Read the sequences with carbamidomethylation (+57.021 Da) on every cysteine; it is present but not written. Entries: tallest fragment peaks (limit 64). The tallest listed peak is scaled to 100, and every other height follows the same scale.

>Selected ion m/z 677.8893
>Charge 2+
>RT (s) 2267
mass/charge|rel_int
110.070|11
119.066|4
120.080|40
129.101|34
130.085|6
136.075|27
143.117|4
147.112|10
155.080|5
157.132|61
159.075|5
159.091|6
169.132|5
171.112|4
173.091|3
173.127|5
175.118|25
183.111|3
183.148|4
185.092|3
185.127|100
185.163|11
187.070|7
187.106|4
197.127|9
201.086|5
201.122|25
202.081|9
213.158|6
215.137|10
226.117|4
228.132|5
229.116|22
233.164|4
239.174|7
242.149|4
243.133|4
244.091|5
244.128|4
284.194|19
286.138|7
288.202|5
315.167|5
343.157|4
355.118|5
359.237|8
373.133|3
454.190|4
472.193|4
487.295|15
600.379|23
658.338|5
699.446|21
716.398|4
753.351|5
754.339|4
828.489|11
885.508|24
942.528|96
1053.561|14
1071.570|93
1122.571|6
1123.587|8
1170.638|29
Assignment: ALVEGGEVIQALR - 99%
Modified residues: none | Monoisotopic mass: 1353.7616 Da | Precursor error: +1.8 ppm | Bonds covered: 11 of 12 | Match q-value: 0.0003 | Observed mass: 1353.764 Da | Stretches of unproven order: A1-L2
Labelled peaks: 175.118 -> y1; 288.202 -> y2; 359.237 -> y3; 487.295 -> y4; 600.379 -> y5; 699.446 -> y6; 828.489 -> y7; 885.508 -> y8; 942.528 -> y9; 1071.570 -> y10; 1170.638 -> y11; 185.127 -> b2; 284.194 -> b3; 1053.561 -> y10-H2O; 157.132 -> a2; 159.075 -> internal-EG-CO; 185.163 -> internal-LV-CO; 187.070 -> internal-EG; 201.122 -> internal-VE-CO; 213.158 -> internal-LV; 229.116 -> internal-VE; 242.149 -> internal-IQ; 244.091 -> internal-EGG; 286.138 -> internal-VEG; 343.157 -> internal-VEGG; 373.133 -> internal-EGGE

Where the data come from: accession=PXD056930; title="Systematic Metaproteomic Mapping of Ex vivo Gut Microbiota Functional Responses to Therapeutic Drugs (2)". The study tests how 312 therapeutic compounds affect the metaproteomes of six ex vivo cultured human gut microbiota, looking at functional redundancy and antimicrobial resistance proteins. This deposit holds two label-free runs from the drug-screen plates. Recorded for this sample: organism: human gut metagenome; material: feces (ex vivo cultured gut microbiota). Protease for the digest: trypsin. Tandem mass spectra were obtained on Orbitrap Exploris 480 by means of HCD fragmentation.